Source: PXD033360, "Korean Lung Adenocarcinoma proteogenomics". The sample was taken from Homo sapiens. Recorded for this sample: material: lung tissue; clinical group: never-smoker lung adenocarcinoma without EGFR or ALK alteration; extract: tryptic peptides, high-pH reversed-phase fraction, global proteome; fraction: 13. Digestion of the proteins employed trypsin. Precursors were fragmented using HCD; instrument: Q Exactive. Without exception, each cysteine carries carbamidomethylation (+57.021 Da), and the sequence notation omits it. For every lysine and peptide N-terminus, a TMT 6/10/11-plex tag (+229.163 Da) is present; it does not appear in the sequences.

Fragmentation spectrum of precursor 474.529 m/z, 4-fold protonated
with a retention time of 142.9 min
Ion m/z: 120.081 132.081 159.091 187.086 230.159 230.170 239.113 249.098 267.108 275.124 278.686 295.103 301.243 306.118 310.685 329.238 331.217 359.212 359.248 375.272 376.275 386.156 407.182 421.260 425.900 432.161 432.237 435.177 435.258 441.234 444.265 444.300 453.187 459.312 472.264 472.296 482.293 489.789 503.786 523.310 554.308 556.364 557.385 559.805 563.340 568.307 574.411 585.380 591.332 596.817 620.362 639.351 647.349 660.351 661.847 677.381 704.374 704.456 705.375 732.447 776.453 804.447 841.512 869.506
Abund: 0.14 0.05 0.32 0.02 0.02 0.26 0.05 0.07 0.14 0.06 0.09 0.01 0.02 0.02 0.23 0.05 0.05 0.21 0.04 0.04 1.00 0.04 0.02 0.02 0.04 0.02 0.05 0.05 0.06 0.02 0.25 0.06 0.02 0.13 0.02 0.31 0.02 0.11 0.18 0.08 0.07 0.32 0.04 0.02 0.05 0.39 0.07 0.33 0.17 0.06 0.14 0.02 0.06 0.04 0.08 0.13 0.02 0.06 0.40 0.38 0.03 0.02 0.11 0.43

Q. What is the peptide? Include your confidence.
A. ELLFHHEWVVK
Match probability: 0.99

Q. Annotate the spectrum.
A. 120.081 -> imm. F, 159.091 -> imm. W, 230.170 -> whole tag, 239.113 -> internal-HE-CO, 249.098 -> internal-HE-H2O, 267.108 -> internal-HE, 275.124 -> internal-HH, 331.217 -> a1, 359.212 -> b1, 359.248 -> y1-NH3, 376.275 -> y1, 435.177 -> internal-HEW-H2O, 435.258 -> b5(2+), 441.234 -> b8(3+), 444.300 -> a2, 453.187 -> internal-HEW, 472.296 -> b2, 503.786 -> b6(2+), 557.385 -> a3, 568.307 -> b7(2+), 574.411 -> y3, 585.380 -> b3, 647.349 -> y8-NH3(2+), 704.456 -> a4, 732.447 -> b4, 841.512 -> a5, 869.506 -> b5
Further peaks fit a co-eluting peptide: VDFNVPM[Oxidation]K (3+, m/z 475.27): 444.265 -> b2, 523.310 -> y2, 591.332 -> b3, 620.362 -> y3, 705.375 -> b4, 804.447 -> b5